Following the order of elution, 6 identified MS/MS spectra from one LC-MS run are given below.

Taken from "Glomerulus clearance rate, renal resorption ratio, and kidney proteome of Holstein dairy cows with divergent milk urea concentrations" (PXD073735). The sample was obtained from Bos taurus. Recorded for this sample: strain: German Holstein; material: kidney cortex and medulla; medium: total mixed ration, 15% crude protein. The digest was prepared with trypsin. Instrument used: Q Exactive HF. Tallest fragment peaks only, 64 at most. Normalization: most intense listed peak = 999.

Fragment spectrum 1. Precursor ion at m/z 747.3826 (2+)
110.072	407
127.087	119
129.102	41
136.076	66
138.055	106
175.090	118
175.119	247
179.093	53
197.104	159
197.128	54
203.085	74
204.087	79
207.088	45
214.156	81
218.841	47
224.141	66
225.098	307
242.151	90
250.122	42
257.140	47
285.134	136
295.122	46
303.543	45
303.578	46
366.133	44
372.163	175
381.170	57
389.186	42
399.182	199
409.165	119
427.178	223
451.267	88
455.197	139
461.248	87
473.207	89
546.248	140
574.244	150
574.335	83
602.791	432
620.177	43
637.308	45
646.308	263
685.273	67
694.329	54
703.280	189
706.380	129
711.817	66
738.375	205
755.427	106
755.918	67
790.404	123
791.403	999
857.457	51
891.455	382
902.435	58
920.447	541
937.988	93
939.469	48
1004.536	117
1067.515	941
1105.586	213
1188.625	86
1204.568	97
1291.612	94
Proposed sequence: QLM[Oxidation]TLTSELSQAR
Confidence: 0.99
Matched intensity: 38%; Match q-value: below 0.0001; Neutral mass: 1492.751 Da
Ion assignments:
y1+	175.119
y4+	461.248
y5+	574.335
y7+	790.404
y8+	891.455
y9+	1004.536
y10+	1105.586
b2+	242.151
b3+	389.186
b7+	791.403
b8+	920.447
y11-CH4SO+	1188.625
b2-H2O+	224.141
b3-NH3+	372.163
b4-NH3+	473.207
b8-H2O+	902.435
a2+	214.156
precursor-H2O++	738.375

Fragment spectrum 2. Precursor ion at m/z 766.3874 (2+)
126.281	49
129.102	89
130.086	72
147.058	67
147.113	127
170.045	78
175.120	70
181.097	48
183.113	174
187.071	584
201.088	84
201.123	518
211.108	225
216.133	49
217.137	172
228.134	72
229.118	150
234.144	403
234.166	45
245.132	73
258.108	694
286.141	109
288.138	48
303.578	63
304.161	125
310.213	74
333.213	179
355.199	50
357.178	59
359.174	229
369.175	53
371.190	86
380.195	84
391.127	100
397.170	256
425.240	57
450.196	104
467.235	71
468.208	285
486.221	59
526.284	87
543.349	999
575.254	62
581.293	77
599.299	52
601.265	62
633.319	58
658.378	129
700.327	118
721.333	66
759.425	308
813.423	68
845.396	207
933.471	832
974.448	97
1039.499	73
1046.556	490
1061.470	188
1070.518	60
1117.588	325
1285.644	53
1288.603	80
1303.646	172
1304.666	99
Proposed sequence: EVGEALC[Propionamide]TDPLVSK
Confidence: 0.99
Matched intensity: 75%; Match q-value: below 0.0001; Neutral mass: 1530.760 Da
Ion assignments:
y1+	147.113
y2+	234.144
y3+	333.213
y5+	543.349
y6+	658.378
y7+	759.425
y8+	933.471
y8++	467.235
y9+	1046.556
y10+	1117.588
y12+	1303.646
b2+	229.118
b3+	286.141
b5+	486.221
b6+	599.299
y1-H2O+	129.102
y1-NH3+	130.086
y2-H2O+	216.133
y12-H2O+	1285.644
b2-H2O+	211.108
b4-H2O+	397.170
b5-H2O+	468.208
b6-H2O+	581.293
a2+	201.123
int(GE)	187.071
int(EA)	201.088
int(GEA)	258.108
int(LC[Propionamide])	288.138
int(PLV)	310.213
int(VGEA)	357.178
int(ALC[Propionamide])	359.174
int(GEAL)	371.190
int(C[Propionamide]TD)	391.127
int(DPLV)	425.240

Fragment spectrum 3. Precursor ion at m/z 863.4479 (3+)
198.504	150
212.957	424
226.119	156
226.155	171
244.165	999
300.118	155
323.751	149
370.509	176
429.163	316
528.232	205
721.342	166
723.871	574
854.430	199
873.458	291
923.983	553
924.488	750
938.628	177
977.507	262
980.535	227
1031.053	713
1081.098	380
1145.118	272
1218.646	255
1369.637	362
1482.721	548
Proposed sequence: SPDEVTLTSIVPTRDGAAPPPQSPR
Confidence: 0.90
Matched intensity: 52%; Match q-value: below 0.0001; Neutral mass: 2587.322 Da
Ion assignments:
y10+	977.507
y14++	723.871
y17++	873.458
y18++	923.983
y19++	980.535
y20++	1031.053
y22++	1145.118
b3+	300.118
b4+	429.163
b5+	528.232
int(PQ)	226.119
y18++ isotope	924.488

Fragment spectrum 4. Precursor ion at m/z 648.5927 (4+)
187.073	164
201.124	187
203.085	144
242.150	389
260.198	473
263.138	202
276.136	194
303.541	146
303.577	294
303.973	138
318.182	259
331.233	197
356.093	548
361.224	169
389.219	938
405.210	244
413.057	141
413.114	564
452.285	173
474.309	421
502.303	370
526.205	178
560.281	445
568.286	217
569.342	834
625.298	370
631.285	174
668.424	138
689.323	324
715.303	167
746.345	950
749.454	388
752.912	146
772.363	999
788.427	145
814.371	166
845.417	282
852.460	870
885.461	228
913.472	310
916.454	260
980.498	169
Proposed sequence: LPQLPVTPGM[Oxidation]EGAGVVIAVGEGVNDR
Confidence: 0.90
Matched intensity: 20%; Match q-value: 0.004; Neutral mass: 2590.342 Da
Ion assignments:
y5+	560.281
y6+	689.323
y7+	746.345
y8+	845.417
y9+	916.454
b4+	452.285
b7+	749.454

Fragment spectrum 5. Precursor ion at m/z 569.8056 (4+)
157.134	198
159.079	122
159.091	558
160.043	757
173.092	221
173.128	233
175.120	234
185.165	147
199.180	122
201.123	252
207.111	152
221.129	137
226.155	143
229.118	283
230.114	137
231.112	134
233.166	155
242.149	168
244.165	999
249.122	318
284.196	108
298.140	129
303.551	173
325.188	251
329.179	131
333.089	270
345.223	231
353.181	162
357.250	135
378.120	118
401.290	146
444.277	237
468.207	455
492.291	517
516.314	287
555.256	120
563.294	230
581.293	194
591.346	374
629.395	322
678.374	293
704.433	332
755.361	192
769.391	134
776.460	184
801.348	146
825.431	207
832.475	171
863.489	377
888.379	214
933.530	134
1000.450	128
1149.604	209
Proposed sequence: EGALDLSSLGAIDTTQLFSLPK
Confidence: 0.90
Matched intensity: 34%; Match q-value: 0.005; Neutral mass: 2275.193 Da
Ion assignments:
y2+	244.165
y3+	357.250
y4+	444.277
y5+	591.346
y6+	704.433
y7+	832.475
y8+	933.530
y10+	1149.604
y2-H2O+	226.155
b4-H2O+	353.181
b5-H2O+	468.207
b6-H2O+	581.293
b8-H2O+	755.361
a2+	159.079
a3+	230.114
int(GAL)	242.149
int(SLGA)	329.179

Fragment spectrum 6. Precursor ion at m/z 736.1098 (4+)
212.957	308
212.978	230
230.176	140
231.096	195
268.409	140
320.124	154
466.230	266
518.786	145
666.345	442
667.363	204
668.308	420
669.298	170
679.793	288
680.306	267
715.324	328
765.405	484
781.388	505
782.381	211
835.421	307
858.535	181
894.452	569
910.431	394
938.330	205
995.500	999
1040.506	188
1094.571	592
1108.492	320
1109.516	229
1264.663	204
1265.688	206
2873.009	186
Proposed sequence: MPDGPVALEESYSAVMGIVTEVEQYVK
Confidence: 0.90
Matched intensity: 57%; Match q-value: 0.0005; Neutral mass: 2940.410 Da
Ion assignments:
y5+	666.345
y6+	765.405
y7+	894.452
y8+	995.500
y9+	1094.571
y11+	1264.663
b7+	668.308
b8+	781.388
b9+	910.431
b11-H2O+	1108.492
int(TE)	231.096
int(PDGPV)	466.230